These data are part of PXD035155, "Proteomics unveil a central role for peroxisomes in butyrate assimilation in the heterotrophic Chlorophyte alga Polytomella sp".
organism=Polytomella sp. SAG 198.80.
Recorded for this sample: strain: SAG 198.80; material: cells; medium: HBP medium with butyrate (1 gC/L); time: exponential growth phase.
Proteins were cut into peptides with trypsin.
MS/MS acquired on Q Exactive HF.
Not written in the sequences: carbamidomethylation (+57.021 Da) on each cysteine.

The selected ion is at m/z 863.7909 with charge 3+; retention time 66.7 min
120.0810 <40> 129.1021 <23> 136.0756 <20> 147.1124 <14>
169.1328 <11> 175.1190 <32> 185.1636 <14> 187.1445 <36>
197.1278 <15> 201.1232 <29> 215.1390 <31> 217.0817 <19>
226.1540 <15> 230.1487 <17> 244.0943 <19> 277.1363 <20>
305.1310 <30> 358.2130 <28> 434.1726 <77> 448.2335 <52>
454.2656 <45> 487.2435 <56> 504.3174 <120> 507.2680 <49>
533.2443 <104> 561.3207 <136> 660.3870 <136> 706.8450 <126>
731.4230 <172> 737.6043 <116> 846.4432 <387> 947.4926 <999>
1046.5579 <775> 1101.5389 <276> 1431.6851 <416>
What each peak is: 175.1190 [y1 +R]; 448.2335 [y3 +CI]; 561.3207 [y4 +L]; 660.3870 [y5 +V]; 731.4230 [y6 +A]; 846.4432 [y7 +D]; 947.4926 [y8 +T]; 1046.5579 [y9 +V]; 230.1487 [b2 +TK]; 487.2435 [b9(2+)]; 1101.5389 [b10 +Q]; 706.8450 [b13-H2O(2+)]; 187.1445 [internal LT-CO]; 197.1278 [internal LT-H2O]; 201.1232 [internal LS]; 215.1390 [internal LT]; 217.0817 [internal SE]; 244.0943 [internal DQ]
Putative peptide: TKLSEDLADQLTDIVTDAVLCIR (0.99)
Elemental formula: C110H189N29O40S | Monoisotopic mass: 2588.3367 Da | Error: +5.5 ppm | Bond coverage: 11 of 22 | From protein: T-complex protein 1 subunit zeta (PPAR00522_LOCUS15288, A0A7S0VF85) | Residues: 159-181